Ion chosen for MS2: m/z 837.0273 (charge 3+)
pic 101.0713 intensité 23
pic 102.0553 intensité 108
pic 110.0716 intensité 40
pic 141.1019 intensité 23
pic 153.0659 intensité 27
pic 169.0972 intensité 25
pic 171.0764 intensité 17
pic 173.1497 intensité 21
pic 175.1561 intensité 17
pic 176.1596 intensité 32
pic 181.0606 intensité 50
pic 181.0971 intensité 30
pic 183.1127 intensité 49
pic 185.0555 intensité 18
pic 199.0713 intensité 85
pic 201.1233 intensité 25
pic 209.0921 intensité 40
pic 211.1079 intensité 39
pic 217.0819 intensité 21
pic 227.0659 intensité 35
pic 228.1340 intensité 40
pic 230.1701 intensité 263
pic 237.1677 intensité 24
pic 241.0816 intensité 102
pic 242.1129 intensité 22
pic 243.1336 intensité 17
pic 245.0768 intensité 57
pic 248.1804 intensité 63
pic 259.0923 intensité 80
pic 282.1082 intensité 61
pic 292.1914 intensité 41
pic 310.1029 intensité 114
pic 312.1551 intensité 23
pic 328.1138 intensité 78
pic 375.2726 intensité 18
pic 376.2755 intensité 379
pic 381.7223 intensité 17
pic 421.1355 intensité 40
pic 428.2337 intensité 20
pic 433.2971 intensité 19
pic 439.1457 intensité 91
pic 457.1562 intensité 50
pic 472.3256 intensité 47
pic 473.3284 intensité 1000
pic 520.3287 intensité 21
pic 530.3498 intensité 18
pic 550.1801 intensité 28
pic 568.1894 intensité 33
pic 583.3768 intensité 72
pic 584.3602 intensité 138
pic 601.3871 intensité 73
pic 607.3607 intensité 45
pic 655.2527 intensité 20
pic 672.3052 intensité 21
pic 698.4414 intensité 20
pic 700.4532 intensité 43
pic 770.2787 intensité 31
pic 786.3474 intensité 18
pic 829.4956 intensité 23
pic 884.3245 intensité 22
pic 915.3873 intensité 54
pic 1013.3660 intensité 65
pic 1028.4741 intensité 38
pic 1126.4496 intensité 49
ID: (tmt)-S(ph)EEDNEIES(ph)EEEVQPK(tmt), 99%
Formula: C92[13C]8H161N21[15N]2O47P2; Theoretical neutral mass: 2508.0600 Da; Mass error: +0.0 ppm; Explained intensity: 67%; Bond coverage: 10 of 15; Protein match: DNA mismatch repair protein Msh6 (MSH6, P52701); Taxon: Homo sapiens; Neutral mass: 2508.060 Da; Residues the ladder does not order: S1-E3, E8-E11
Peak annotations:
* 101.0713 = immonium Q
* 102.0553 = immonium E
* 217.0819 = int ED-CO
* 227.0659 = int ED-H2O
* 228.1340 = int VQ
* 230.1701 = cleaved tag
* 237.1677 = y(2) 2+
* 241.0816 = int EE-H2O
* 243.1336 = int EI
* 245.0768 = int ED
* 259.0923 = int EE
* 376.2755 = y(1)
* 428.2337 = b(2)-H3PO4
* 473.3284 = y(2)
* 583.3768 = y(3)-H2O
* 584.3602 = y(3)-NH3
* 601.3871 = y(3)
* 655.2527 = b(3)
* 672.3052 = b(4)-H3PO4
* 700.4532 = y(4)
* 770.2787 = b(4)
* 786.3474 = b(5)-H3PO4
* 829.4956 = y(5)
* 884.3245 = b(5)
* 915.3873 = b(6)-H3PO4
* 1013.3660 = b(6)
* 1028.4741 = b(7)-H3PO4
* 1126.4496 = b(7)

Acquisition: This one is from Homo sapiens. Recorded for this sample: strain: MCF-7; material: cells; mixed conditions: estrogen; estrogen plus rapamycin. Tandem mass spectra were obtained on Q Exactive.